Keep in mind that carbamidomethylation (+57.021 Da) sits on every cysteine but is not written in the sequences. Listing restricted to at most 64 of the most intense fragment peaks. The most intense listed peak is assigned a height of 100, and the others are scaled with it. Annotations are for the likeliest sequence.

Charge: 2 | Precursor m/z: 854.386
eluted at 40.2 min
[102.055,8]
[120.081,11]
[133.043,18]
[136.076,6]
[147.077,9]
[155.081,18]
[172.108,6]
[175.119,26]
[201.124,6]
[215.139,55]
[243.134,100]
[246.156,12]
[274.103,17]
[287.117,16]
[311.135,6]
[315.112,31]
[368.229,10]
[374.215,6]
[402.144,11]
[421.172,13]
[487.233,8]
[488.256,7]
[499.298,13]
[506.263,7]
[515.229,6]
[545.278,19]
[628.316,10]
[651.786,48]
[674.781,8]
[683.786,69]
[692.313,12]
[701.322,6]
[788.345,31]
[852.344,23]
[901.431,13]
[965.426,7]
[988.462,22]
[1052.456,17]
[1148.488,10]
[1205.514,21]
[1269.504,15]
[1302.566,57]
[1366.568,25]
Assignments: y1 +R at 175.119, y2 +A at 246.156, y3 +Q at 374.215, y4 +N at 488.256, y5 +G at 545.278, y6 +M[+15.9949] at 692.313, y7 +C at 852.344, y8 +L at 965.426, y9 +S at 1052.456, y11 +GC at 1269.504, y12 +P at 1366.568, y12 2+ at 683.786, b2 +LE at 243.134, y6-CH4SO at 628.316, y7-CH4SO at 788.345, y8-CH4SO at 901.431, y9-CH4SO at 988.462, y10-CH4SO at 1148.488, y11-CH4SO at 1205.514, y12-CH4SO at 1302.566, y12-CH4SO 2+ at 651.786, y12-H2O 2+ at 674.781, a2 at 215.139, internal PG at 155.081, internal SL at 201.124, internal PGC at 315.112, internal PGCS at 402.144, internal PGCSL at 515.229, imm E at 102.055, imm C(cam) at 133.043
Best hit: LEVPGCSLCM[+15.9949]GNQAR [secure]
Calculated monoisotopic mass: 1706.7538 Da; Bonds covered: 12 of 14; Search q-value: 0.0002; Organism: Synechococcus elongatus

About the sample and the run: The sample was sourced from Synechococcus elongatus PCC 7942 = FACHB-805. Recorded for this sample: strain: PCC 7942; material: isolated thylakoid membranes; genotype: wild type; medium: BG11; treatment: growth light (40 µmol photons m-2 s-1); time: 14 days. Cleaved with trypsin. Acquisition instrument: Q Exactive.